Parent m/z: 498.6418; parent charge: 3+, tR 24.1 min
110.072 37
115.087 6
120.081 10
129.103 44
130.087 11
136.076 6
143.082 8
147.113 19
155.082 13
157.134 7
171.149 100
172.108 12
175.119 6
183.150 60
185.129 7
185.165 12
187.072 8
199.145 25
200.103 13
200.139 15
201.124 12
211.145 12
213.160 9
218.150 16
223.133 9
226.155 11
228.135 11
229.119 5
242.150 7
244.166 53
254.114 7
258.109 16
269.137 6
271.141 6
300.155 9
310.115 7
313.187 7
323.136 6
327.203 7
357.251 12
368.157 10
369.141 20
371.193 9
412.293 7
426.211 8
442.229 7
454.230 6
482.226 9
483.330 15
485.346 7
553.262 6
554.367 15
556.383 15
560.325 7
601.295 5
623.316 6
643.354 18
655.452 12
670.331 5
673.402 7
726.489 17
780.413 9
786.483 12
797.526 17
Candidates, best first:
1. VVQAADLAAVAKLPK | 99%
Chemical formula: C68H120N18O19 | Mass error: +3.9 ppm | Taxon: Nitrospira moscoviensis | Precursor neutral mass: 1492.904 Da | Order taken from the database: A4-L7
Peaks accounted for: 129.10 y1-H2O | 130.09 y1-NH3 | 147.11 y1 | 171.15 a2 | 199.15 b2 | 226.16 y2-H2O | 242.15 AAV internal | 244.17 y2 | 258.11 AAD internal | 271.14 QAA internal | 300.16 ADL internal | 313.19 AAVA internal | 327.20 b3 | 357.25 y3 | 371.19 AADL internal | 412.29 VAKL internal | 485.35 y4 | 556.38 y5 | 560.33 b12-H2O++ | 655.45 y6 | 726.49 y7 | 797.53 y8

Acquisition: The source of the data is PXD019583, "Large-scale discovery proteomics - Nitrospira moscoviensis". This sample is of Nitrospira moscoviensis origin. The sample: strain: M-1; genome: NZ_CP011801.1; material: cells; medium: NOB mineral salts medium with nitrite; setting: membrane bioreactor, steady state; extract: membrane protein fraction (DDM solubilised). The digestion used trypsin. Mass spectrometer: Q Exactive.